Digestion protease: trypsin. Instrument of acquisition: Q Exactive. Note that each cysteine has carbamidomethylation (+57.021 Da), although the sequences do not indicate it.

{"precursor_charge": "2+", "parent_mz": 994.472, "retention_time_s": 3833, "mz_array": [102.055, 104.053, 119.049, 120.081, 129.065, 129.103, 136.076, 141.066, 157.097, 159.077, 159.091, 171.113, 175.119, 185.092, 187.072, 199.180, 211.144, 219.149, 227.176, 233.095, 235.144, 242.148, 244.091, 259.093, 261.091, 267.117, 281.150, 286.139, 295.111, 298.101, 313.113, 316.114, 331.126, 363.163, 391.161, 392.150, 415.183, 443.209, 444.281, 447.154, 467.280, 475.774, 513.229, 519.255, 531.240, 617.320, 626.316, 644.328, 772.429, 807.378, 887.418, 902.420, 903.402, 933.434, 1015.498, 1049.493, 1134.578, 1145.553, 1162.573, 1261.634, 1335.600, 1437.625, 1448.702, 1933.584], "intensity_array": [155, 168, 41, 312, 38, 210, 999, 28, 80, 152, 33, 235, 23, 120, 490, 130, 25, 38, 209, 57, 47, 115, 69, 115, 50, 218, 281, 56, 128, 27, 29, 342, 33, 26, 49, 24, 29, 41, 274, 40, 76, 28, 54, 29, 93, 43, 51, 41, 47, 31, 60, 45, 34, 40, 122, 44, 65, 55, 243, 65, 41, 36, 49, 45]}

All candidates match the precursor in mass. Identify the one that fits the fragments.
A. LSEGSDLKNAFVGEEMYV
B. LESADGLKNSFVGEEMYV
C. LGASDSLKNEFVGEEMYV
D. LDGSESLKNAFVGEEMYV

LGASDSLKNEFVGEEMYV, option C. Number of matched b and y ions: 4 for A, 4 for B, 9 for C and 5 for D.

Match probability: 0.99
Fragment matches: 102.055 = immonium E, 104.053 = immonium M, 120.081 = immonium F, 129.065 = GA internal, 129.103 = VG-CO internal, 136.076 = immonium Y, 141.066 = AS-H2O internal, 157.097 = VG internal, 159.077 = AS internal, 171.113 = b2+, 187.072 = GE internal, 233.095 = EM-CO internal, 242.148 = b3+, 244.091 = NE internal, 259.093 = EE internal, 261.091 = EM internal, 267.117 = MY-CO internal, 281.150 = y2+, 286.139 = VGE internal, 295.111 = MY internal, 298.101 = GEE-H2O internal, 316.114 = GEE internal, 331.126 = GASD internal, 391.161 = NEF internal, 415.183 = VGEE internal, 447.154 = GEEM internal, 513.229 = b6-H2O+, 519.255 = KNEF internal, 531.240 = b6+, 626.316 = b7-H2O+, 644.328 = b7+, 772.429 = b8+, 1015.498 = b10+, 1134.578 = a11+, 1145.553 = b11-NH3+, 1162.573 = b11+, 1261.634 = b12+